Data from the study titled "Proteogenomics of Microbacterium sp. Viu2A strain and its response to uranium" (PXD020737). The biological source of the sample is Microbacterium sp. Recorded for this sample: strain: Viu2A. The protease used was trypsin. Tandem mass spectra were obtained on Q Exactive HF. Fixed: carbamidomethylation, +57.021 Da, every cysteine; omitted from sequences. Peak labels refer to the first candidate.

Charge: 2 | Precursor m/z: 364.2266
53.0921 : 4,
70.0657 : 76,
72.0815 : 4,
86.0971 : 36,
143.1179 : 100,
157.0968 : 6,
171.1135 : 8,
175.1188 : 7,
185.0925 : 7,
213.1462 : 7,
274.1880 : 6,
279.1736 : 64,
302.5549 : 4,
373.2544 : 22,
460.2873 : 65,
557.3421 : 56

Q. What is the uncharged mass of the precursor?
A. By the relation M = (m/z − 1.00728) × 2, M is 726.439 Da.

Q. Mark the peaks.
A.
y1 +R: 175.1188
y2 +V: 274.1880
y3 +V: 373.2544
y4 +S: 460.2873
y5 +P: 557.3421
y5(2+): 279.1736
b2 +GL: 171.1135
a2: 143.1179
int. PS-CO: 157.0968
int. PS: 185.0925
P immonium: 70.0657
V immonium: 72.0815
L/I immonium: 86.0971

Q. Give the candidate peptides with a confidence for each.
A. GLPSVVR [99%]

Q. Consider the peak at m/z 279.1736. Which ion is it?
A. The signal at m/z 279.1736 is annotated y5(2+): the last 5 residues (PSVVR), charge 2+.

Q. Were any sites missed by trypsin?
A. The peptide contains none.

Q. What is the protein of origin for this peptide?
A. Uncharacterized protein (NMQ05_09175, A0ACD4BBW7, Microbacterium maritypicum), residues 190 to 196; the same sequence is also encoded elsewhere (other genes: 1).